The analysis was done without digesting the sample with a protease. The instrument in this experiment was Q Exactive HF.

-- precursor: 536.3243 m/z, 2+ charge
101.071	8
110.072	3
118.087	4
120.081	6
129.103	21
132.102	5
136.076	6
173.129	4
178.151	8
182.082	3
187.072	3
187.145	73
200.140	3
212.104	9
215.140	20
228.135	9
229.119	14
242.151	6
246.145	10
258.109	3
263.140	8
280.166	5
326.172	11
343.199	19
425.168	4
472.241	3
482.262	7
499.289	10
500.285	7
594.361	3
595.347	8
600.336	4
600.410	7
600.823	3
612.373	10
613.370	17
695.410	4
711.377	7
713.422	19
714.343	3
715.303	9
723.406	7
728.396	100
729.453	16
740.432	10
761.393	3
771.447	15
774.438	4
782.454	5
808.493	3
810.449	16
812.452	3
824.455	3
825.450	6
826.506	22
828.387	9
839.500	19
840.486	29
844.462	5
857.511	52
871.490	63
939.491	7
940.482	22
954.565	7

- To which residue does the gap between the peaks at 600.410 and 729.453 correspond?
  The separation is 129.043, consistent with glutamate (E) at residue mass 129.043.

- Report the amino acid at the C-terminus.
  That is valine (V).

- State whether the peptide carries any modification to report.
  Nope.

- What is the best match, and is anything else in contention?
  1. TLQEKILQV (firm)

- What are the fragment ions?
  y1 118.087, y2 246.145, y5 600.410, y6 729.453, y7 857.511, b2 215.140, b3 343.199, b4 472.241, b5 600.336, b6 713.422, b7 826.506, b8 954.565, y2-H2O 228.135, y2-NH3 229.119, y7-H2O 839.500, y7-NH3 840.486, b3-NH3 326.172, b6-H2O 695.410, b7-H2O 808.493, a2 187.145, int. LQ 242.151, int. QE 258.109, int. LQEK 499.289, immonium Q 101.071

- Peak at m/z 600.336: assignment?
  The peak at m/z 600.336 is the ion b5, which here means the first 5 residues (TLQEK), charge 1+.

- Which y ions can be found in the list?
  y1, y2, y5, y6 and y7.

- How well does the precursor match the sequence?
  Theory gives m/z 536.3241; the error is then +0.5 ppm.